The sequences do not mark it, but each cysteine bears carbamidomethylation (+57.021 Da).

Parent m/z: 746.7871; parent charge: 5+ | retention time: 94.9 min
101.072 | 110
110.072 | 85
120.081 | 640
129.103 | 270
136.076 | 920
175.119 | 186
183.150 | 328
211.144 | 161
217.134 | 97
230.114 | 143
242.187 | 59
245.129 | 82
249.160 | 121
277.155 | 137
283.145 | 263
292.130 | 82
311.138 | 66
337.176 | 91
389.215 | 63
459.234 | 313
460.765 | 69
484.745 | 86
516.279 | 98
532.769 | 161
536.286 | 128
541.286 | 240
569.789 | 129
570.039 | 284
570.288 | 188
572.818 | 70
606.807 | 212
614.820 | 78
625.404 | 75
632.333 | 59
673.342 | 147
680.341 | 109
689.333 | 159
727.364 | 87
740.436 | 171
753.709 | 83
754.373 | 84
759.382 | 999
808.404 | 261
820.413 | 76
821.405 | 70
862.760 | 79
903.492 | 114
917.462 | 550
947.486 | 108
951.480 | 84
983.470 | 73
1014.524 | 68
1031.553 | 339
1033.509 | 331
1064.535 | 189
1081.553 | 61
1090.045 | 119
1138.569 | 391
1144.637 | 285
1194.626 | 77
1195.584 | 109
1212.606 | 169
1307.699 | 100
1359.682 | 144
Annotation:
175.119: y1 +R
389.215: y3 +VD
536.286: y4 +F
673.342: y5 +H
337.176: y5++
820.413: y6 +F
917.462: y7 +P
459.234: y7++
1064.535: y8 +F
532.769: y8++
1195.584: y9 +M
1033.509: y16++
689.333: y16+++
1090.045: y17++ +I
1138.569: y18++ +P
759.382: y18+++
808.404: y19+++ +F
862.760: y20+++ +Y
242.187: b2 +IK
625.404: b6
740.436: b7 +D
903.492: b8 +Y
1031.553: b9 +Q
516.279: b9++
1144.637: b10 +L
572.818: b10++
1307.699: b11 +Y
1014.524: b9-NH3
183.150: int(PI-CO)
211.144: int(PI)
217.134: int(FP-CO)
230.114: int(TQ)
245.129: int(FP)
249.160: int(LY-CO)
277.155: int(LY)
283.145: int(YF-CO)
292.130: int(YQ)
311.138: int(YF)
101.072: imm Q
110.072: imm H
120.081: imm F
136.076: imm Y
Assignment: IKVNGIDYQLYFPITQDREQLMFPFHFVDR
Chance of being right: 0.99
Chemical formula: C175H257N43O46S | Calculated mass: 3728.8814 Da | Mass error: +4.8 ppm | Matched intensity: 76% | Species: Homo sapiens | Observed mass: 3728.899 Da | Stretches of unproven order: I1-K2, V3-I6, T15-L21, V28-D29

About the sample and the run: Sample origin: Homo sapiens. Experimental condition: extract: whole proteome; method: triplex SILAC (light/medium/heavy), basic reversed-phase fractionation, Q Exactive; silac mix: light DMSO, medium lenalidomide 1 uM, heavy lenalidomide 10 uM; fraction: 10. enzyme=trypsin. Which fragmentation method? HCD.